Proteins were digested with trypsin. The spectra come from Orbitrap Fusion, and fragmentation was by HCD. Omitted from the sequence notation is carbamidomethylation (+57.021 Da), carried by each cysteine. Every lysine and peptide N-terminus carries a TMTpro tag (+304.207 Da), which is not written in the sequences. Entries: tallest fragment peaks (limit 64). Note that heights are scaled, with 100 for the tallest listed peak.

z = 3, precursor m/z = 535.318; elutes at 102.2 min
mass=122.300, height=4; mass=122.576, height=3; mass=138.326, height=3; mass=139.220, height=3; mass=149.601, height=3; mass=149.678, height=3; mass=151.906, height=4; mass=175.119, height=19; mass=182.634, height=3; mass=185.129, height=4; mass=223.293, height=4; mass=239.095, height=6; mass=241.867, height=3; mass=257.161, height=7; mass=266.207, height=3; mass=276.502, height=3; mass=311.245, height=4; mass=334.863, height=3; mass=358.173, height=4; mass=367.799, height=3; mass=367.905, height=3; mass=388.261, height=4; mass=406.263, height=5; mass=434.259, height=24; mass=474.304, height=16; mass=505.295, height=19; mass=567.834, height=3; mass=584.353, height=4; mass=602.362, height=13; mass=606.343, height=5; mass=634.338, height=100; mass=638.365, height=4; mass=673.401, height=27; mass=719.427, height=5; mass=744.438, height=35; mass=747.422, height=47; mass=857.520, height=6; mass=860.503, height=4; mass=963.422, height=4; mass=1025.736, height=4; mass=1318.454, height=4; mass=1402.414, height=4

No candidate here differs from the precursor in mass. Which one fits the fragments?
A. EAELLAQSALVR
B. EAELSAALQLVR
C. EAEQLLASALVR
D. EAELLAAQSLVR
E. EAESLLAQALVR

Candidate D, EAELLAAQSLVR. Counting the matched b and y ions gives 9 for A, 6 for B, 4 for C, 11 for D and 4 for E.

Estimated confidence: almost certain, 99%
Peak assignments:
ion	m/z
b3	634.34
b4	747.42
y7	744.44
y6	673.40
b1	434.26
y1	175.12
b2	505.30
y4	474.30
y5	602.36
y2-NH3	257.16
y8	857.52
a3	606.34
a4	719.43
a1	406.26
int. LA	185.13
b5	860.50
y5-H2O	584.35
int. AAQS	358.17